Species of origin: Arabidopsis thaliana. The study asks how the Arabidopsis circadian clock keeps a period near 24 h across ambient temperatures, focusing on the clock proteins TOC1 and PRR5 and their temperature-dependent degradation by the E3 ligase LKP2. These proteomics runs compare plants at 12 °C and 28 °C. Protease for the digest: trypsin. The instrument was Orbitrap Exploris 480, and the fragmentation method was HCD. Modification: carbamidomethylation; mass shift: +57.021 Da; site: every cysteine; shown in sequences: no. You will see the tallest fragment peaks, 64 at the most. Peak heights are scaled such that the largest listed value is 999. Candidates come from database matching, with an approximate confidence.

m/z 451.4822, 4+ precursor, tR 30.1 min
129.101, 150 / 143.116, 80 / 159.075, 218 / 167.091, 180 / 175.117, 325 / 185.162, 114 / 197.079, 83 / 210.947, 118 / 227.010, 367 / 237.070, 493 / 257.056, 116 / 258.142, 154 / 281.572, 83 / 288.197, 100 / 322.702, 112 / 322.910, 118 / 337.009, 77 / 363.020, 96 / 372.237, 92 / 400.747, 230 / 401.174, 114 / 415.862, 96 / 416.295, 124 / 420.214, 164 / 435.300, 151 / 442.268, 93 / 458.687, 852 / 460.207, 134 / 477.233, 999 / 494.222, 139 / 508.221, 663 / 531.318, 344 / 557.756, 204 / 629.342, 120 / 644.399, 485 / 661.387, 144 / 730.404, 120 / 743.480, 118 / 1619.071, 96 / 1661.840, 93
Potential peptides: {"M[+15.9949]DKSSVHDVVLVGGSTR": "good, 90%"}
Formula: C74H127N23O27S; Calculated mass: 1801.8992 Da; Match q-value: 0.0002
Ions assigned: 175.117 y1, 401.174 b7++, 420.214 y4, 458.687 b8++, 460.207 y5-NH3, 477.233 y5, 508.221 b9++, 557.756 b10++